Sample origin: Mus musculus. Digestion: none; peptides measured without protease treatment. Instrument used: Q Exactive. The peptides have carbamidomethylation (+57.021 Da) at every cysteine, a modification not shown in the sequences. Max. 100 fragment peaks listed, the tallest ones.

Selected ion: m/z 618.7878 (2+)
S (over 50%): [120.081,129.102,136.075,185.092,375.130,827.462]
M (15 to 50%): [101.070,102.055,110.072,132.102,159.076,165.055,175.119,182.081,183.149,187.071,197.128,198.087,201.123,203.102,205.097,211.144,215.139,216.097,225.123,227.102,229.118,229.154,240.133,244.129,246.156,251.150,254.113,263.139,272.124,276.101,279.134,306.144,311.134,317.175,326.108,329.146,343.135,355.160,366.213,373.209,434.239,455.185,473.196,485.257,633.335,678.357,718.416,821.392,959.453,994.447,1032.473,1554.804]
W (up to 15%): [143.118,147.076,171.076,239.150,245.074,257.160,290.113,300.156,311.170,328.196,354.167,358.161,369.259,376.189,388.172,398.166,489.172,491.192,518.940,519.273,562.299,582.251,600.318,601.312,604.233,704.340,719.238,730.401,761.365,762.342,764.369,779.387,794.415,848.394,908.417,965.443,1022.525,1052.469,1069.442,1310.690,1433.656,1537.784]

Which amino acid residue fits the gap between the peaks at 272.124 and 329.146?
Subtraction gives 57.022, which matches the residue mass of glycine (G) (57.021).

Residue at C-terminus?
Tryptophan (W).

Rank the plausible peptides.
- (ac)-AASGSGMAQKTW (confidence 0.99)

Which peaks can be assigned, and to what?
  205.097 y1
  306.144 y2
  434.239 y3
  562.299 y4
  633.335 y5
  764.369 y6
  821.392 y7
  908.417 y8
  965.443 y9
  1052.469 y10
  185.092 b2
  272.124 b3
  329.146 b4
  473.196 b6
  604.233 b7
  1032.473 b11
  254.113 b3-H2O
  311.134 b4-H2O
  398.166 b5-H2O
  455.185 b6-H2O
  244.129 a3
  198.087 int(ASG-H2O)
  216.097 int(ASG)
  276.101 int(SGM)
  328.196 int(AQK)
  101.070 immonium Q